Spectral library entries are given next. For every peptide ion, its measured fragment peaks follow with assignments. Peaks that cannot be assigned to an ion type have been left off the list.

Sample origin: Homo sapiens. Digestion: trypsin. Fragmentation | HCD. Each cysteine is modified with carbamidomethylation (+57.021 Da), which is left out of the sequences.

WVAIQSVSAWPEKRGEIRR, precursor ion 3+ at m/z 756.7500
159.0917(24) "immonium W", 175.1190(50) "y1", 258.1602(99) "a2", 286.1552(65) "b2", 357.1921(59) "b3", 457.7862(9) "y7(2+)", 470.2761(11) "b4", 570.8331(13) "y9(2+)",
663.8738(11) "y10(2+)", 699.3930(10) "y11(2+)", 699.8969(11) "y11(2+)+i", 742.9090(47) "y12(2+)", 751.0782(17) "parent-NH3(3+)", 751.4116(26) "parent-NH3(3+)+i", 792.4453(19) "y13(2+)", 792.9431(21) "y13(2+)+i",
827.4490(18) "y14-NH3(2+)", 835.9588(62) "y14(2+)", 890.9857(11) "y15-H2O(2+)", 891.4782(35) "y15-NH3(2+)", 899.9880(78) "y15(2+)", 900.4888(94) "y15(2+)+i", 948.0215(14) "y16-NH3(2+)", 956.5304(43) "y16(2+)",
983.0443(14) "y17-H2O(2+)", 983.5391(36) "y17-NH3(2+)", 992.0497(100) "y17(2+)"
P(correct): 99%